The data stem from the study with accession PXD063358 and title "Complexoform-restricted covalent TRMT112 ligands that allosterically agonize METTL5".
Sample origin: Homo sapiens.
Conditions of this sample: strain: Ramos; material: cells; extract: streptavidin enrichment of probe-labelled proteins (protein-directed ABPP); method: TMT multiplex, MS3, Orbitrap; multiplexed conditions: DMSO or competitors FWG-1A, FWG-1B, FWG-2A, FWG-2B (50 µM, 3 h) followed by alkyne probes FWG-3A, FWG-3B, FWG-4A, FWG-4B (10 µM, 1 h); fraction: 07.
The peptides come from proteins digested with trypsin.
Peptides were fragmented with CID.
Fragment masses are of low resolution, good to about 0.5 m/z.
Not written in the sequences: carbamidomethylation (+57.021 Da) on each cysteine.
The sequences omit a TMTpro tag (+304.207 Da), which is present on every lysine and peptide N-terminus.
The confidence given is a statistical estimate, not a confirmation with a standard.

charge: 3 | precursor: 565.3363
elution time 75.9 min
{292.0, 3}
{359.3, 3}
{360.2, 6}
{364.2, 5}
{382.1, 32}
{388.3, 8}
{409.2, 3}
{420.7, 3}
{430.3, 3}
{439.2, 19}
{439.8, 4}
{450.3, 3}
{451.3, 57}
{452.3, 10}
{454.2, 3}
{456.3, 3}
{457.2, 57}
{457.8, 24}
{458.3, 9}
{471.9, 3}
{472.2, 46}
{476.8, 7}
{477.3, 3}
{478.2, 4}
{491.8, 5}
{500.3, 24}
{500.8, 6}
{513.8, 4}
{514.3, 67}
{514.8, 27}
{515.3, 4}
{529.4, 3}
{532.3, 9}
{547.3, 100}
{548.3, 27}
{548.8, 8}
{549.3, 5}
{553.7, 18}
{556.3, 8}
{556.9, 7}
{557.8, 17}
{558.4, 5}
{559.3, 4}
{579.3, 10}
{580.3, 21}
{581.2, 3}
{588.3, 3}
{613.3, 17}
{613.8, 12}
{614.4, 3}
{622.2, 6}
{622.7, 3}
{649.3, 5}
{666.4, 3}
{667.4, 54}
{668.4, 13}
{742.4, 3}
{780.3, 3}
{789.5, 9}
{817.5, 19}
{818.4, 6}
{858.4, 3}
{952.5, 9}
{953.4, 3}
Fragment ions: y1 451.3 | y2 580.3 | y3 667.4 | y4 780.3 | y5^2 439.2 | y7^2 553.7 | b3 588.3 | b5 817.5 | b6^2 457.8 | b7^2 514.3 | b8^2 557.8 | b9-H2O^2 613.3 | y1 M+1 452.3 | y2 M+1 581.2 | y3 M+1 668.4 | b5 M+1 818.4
Assignment: GLLDNPISEK (99%)
Modifications: only the fixed ones
Chemical formula: C63[13C]14H130N14[15N]4O23
Share of listed intensity explained: 40%
Protein match: Outer kinetochore KNL1 complex subunit KNL1 (KNL1, Q8NG31)
Measured neutral mass: 1692.987 Da